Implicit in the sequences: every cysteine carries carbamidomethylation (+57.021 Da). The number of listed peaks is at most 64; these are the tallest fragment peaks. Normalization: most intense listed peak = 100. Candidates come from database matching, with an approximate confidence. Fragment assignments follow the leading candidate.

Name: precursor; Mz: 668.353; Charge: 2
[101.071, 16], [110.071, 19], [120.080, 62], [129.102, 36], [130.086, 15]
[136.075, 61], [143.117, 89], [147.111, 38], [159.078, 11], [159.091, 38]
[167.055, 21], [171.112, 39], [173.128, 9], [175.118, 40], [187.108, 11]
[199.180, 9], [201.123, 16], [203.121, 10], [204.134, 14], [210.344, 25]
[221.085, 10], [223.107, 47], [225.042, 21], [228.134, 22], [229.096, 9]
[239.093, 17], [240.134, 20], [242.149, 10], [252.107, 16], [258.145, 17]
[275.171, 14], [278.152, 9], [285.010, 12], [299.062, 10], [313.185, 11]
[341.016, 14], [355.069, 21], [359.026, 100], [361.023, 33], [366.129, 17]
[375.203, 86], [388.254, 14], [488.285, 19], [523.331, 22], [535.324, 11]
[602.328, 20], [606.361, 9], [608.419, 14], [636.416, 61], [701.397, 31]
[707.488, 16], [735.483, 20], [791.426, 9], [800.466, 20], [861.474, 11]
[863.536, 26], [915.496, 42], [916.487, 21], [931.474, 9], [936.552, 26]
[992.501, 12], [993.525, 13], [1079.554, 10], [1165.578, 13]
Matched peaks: 129.10 y1-H2O+; 130.09 y1-NH3+; 136.08 Imm-Y; 143.12 a2+; 147.11 y1+; 171.11 b2+; 240.13 b3-H2O+; 258.15 b3+; 278.15 y2+; 313.19 int(VVN); 366.13 int(SYD); 375.20 y3+; 488.29 y4+; 602.33 y5+; 701.40 y6+; 800.47 y7+; 915.50 y8+; 1165.58 y10+
What it could be:
1. GLSYDVVNLPMK 99%
Chemical formula: C60H98N14O18S
Monoisotopic mass: 1334.6904 Da
Backbone bonds with an ion: 10 of 11
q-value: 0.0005
Residues whose order the peaks leave open: G1-L2

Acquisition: The peptides result from digestion with trypsin. Run on Q Exactive HF-X.